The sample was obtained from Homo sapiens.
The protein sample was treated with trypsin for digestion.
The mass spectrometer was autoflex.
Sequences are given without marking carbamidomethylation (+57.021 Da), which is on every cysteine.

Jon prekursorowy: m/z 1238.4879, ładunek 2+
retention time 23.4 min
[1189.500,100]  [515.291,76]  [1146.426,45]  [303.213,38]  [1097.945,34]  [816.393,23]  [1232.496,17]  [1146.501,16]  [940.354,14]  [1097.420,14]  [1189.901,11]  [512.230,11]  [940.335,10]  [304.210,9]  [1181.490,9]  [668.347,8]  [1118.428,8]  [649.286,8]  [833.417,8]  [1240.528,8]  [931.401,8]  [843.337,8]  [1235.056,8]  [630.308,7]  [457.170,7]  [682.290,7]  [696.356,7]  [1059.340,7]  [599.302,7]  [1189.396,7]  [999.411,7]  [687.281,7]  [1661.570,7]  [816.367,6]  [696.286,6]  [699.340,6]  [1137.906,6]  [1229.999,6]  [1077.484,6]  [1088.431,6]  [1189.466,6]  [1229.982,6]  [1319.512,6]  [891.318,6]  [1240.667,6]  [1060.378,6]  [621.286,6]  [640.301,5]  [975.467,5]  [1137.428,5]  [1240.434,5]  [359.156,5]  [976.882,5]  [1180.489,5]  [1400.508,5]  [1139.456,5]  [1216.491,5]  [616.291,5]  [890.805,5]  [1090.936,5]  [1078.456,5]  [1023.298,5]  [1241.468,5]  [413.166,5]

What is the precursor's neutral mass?
Result 2474.961 Da; calc: (m/z − 1.00728) × 2.

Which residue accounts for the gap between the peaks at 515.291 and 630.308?
The spacing comes out at 115.017. That corresponds to aspartate (D), residue mass 115.027.

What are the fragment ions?
y2 303.213 | PEDA internal 413.166 | PEDAV internal 512.230 | y4 515.291 | y5 630.308 | b7 696.356 | y7 816.393 | b8 833.417 | y15^2 890.805 | y8 931.401 | y16^2 940.354 | b10 1077.484 | y20-H2O^2 1137.428 | y20-NH3^2 1137.906 | y20^2 1146.426 | b11-H3PO4 1146.501 | parent-H3PO4^2 1189.500 | parent-NH3^2 1229.982 | y11 1232.496

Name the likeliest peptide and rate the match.
AIPEDAVHEDS(ph)GDEDGEDPDKR (99%)

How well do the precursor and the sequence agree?
Referenced to the computed m/z of 1238.4928, the error is -4.0 ppm.

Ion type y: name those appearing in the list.
y2, y4, y5, y7, y8, y11, y15, y16 and y20.